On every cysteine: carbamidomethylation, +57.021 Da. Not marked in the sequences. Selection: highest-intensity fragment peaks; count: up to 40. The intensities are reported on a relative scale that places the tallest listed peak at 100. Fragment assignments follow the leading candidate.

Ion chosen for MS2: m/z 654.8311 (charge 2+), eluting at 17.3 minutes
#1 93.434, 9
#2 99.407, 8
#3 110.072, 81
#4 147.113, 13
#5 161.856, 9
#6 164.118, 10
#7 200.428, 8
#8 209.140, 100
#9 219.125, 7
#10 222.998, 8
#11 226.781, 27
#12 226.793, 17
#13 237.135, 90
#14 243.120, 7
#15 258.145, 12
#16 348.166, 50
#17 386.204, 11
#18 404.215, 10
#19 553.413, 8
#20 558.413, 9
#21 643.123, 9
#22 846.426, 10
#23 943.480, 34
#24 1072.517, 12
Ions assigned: immonium H 110.072, y1 147.113, a2 209.140, b2-H2O 219.125, b2 237.135, y2-H2O 258.145, b3-H2O 348.166, y3-H2O 386.204, y3 404.215, y8 846.426, y9 943.480, y10 1072.517
Peptide: HVEPGNTAVQEK (0.90)
Molecular formula: C55H89N17O20
Mass error: +0.5 ppm
Intensity explained: 77%
Bonds covered: 5 of 11
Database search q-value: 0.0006
From protein: Hydroxyacylglutathione hydrolase, mitochondrial (Hagh, O35952)
Protein positions: 234-245
Protein's organism: Rattus norvegicus
Precursor neutral mass: 1307.648 Da

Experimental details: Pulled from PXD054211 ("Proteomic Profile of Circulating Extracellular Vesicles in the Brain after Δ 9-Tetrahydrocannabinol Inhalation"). The sample comes from Rattus norvegicus. Experimental condition: strain: Wistar; material: cerebrospinal fluid extracellular vesicles; extract: size-exclusion EV isolation, RIPA lysis, tryptic digest. The protein sample was treated with trypsin for digestion. Measured on Q Exactive HF-X.